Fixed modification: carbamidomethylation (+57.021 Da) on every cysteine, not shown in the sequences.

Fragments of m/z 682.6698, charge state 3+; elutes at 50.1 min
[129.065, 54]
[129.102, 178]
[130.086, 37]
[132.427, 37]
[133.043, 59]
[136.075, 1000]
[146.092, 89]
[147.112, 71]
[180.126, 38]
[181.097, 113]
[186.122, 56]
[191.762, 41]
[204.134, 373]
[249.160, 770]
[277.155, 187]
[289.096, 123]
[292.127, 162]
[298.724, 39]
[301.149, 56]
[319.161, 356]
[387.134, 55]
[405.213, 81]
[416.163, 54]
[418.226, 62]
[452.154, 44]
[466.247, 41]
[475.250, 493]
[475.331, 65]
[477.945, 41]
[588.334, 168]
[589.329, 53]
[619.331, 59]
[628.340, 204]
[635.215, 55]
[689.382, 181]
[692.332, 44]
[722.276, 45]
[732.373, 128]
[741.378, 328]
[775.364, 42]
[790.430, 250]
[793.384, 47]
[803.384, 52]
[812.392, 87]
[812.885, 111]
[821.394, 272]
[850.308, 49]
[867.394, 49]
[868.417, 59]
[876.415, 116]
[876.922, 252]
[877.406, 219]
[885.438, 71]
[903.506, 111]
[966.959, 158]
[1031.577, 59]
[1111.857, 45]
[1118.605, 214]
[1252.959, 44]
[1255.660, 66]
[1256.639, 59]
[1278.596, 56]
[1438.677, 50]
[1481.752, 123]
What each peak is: 147.112 -> y1+, 204.134 -> y2+, 319.161 -> y3+, 418.226 -> y4+, 475.250 -> y5+, 588.334 -> y6+, 689.382 -> y7+, 790.430 -> y8+, 903.506 -> y9+, 1031.577 -> y10+, 1118.605 -> y11+, 1255.660 -> y12+, 628.340 -> y12++, 1481.752 -> y14+, 741.378 -> y14++, 821.394 -> y15++, 966.959 -> y17++, 277.155 -> b2+, 405.213 -> b3+, 129.102 -> y1-H2O+, 130.086 -> y1-NH3+, 186.122 -> y2-H2O+, 301.149 -> y3-H2O+, 619.331 -> y12-H2O++, 732.373 -> y14-H2O++, 812.392 -> y15-H2O++, 812.885 -> y15-NH3++, 876.415 -> y16-H2O++, 876.922 -> y16-NH3++, 249.160 -> a2+, 289.096 -> QC internal, 292.127 -> YQ internal, 387.134 -> CPE internal, 692.332 -> PEHSQL internal, 133.043 -> immonium C(cam), 136.075 -> immonium Y
Peptide call: IYQCPEHSQLTTLGVDGK
Match probability: 99%
Modifications: only the fixed ones
Molecular formula: C88H140N24O30S
Explained intensity: 81%
Backbone bonds with an ion: 16 of 17
Source protein: Apolipoprotein M (APOM, O95445)
Organism: Homo sapiens
Cleavage: one end was not made by the enzyme

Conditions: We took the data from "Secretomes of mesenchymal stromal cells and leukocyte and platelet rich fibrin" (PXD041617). The sample was prepared from Homo sapiens. Experimental condition: material: L-PRF conditioned medium; extract: conditioned medium, 3 kDa ultrafiltration. Cleavage enzyme: trypsin. The peptide ions were fragmented by HCD; the mass spectrometer was LTQ Orbitrap Elite.